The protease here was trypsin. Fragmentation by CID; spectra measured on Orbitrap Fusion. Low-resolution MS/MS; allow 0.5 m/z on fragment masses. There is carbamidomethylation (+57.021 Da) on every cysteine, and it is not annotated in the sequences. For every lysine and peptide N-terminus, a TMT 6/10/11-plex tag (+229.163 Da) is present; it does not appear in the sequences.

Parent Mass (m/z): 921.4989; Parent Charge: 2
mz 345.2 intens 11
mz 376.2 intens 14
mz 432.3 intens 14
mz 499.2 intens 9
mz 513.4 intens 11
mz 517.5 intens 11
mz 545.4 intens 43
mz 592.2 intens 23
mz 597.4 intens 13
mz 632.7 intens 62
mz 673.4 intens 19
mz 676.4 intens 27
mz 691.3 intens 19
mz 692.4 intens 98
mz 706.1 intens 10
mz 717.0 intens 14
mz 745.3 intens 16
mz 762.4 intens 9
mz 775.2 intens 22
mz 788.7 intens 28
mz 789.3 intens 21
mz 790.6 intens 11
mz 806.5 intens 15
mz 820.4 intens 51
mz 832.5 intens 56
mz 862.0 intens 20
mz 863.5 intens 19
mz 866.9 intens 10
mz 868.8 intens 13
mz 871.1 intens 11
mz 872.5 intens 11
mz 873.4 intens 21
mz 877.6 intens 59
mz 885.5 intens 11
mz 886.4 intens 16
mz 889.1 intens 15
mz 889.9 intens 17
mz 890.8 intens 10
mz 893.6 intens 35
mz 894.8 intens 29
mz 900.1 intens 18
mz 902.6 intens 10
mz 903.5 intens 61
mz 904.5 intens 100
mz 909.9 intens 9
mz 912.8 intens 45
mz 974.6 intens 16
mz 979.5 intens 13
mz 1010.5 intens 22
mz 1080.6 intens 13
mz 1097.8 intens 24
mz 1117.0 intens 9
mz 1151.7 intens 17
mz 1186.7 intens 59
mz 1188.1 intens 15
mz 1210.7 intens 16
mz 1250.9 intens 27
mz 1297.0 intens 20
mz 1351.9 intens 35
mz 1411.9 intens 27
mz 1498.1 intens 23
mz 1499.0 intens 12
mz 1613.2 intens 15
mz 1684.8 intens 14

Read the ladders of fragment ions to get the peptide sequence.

From precursor m/z 921.4989 and charge 2+, the neutral mass comes to 1840.983 Da.

y fragments, read from the C-terminus, starting with one water and one proton (19.018):
y1 376.2: +357.2 = K(+229.16)
y? 762.4: +386.2 = a gap, left open
y? 863.5: +101.1 = T
y? 1010.5: +147.0 = F
y? 1097.8: +87.3 = S
y? 1210.7: +112.9 = L/I
y? 1498.1: +287.4 = perhaps M + R, or T + W (order unknown)
Mass difference, last y ion to MH+: 343.9 = D with the terminal +229.16

b fragments, read from the N-terminus, starting with one proton (1.007):
b1 345.2: +344.2 = D with the terminal +229.16
b? 632.7: +287.5 = perhaps M + R, or T + W (order unknown)
b? 832.5: +199.8 = perhaps A + E, or L/I + S, or T + V (order unknown)
b? 979.5: +147.0 = F
b? 1080.6: +101.1 = T
b? 1151.7: +71.1 = A
b? 1250.9: +99.2 = V
Step from the last b ion to MH+ less water: 573.1 = a gap, left open

Between the cleavages of b 1250.9 and y 376.2, by the precursor mass: 215.9 = perhaps D + T, or E + S (order unknown)

From these steps alone: D<gap 287.5>LSFTAV<gap 215.9>K. Any L could be I.

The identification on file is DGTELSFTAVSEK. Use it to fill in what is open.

- GTE: calculated 287.112, observed 287.5
- SE: calculated 216.075, observed 215.9
Total: 1840.982 Da calculated, 1840.983 Da from the precursor.

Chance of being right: 99%
Annotated peaks:
- 345.2: b1
- 376.2: y1
- 632.7: b4
- 762.4: y5
- 832.5: b6
- 863.5: y6
- 912.8: parent-H2O^2
- 979.5: b7
- 1010.5: y7
- 1080.6: b8
- 1097.8: y8
- 1151.7: b9
- 1210.7: y9
- 1250.9: b10
- 1498.1: y12
- 1499.0: y12 isotope